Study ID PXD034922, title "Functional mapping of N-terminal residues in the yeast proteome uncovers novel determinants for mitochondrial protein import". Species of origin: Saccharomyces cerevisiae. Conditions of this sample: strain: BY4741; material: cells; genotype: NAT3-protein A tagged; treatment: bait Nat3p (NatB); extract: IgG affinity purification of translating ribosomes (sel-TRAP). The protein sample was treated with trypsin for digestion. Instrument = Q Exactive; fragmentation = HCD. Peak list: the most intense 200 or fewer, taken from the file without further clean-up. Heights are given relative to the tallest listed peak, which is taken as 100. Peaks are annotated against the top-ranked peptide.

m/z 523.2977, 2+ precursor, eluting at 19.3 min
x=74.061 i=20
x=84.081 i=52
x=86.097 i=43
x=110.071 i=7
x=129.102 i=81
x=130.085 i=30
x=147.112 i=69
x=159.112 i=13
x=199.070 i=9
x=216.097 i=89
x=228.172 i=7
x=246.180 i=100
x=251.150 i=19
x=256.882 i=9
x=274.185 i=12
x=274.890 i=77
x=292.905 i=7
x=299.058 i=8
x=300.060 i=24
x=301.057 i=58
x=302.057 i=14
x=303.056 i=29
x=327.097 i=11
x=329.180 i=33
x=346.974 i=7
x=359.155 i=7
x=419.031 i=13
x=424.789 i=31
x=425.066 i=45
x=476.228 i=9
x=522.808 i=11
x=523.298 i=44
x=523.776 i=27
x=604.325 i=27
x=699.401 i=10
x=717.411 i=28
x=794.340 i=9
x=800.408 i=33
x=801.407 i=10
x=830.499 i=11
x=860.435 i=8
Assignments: y1 at 147.112; y2 at 246.180; y4 at 476.228; y5 at 604.325; y6 at 717.411; y7 at 830.499; b2 at 216.097; b3 at 329.180; b7 at 800.408; y1-18 at 129.102; y1-17 at 130.085; y2-18 at 228.172; y6-18 at 699.401; b2-17 at 199.070; a1 at 74.061; prec^2+ at 523.298; internal-KDD at 359.155; imm K-17 at 84.081; imm L/I at 86.097; b7 M+1 at 801.407
Peptide: TNLLKDDVK (firm)
PTMs: none
Elemental formula: C45H80N12O16
Error: -0.6 ppm
From protein: RNA cytidine acetyltransferase (KRE33, P53914)
Residues: 690-698
Species: Saccharomyces cerevisiae
Measured neutral mass: 1044.581 Da
Stretches of unproven order: T1-N2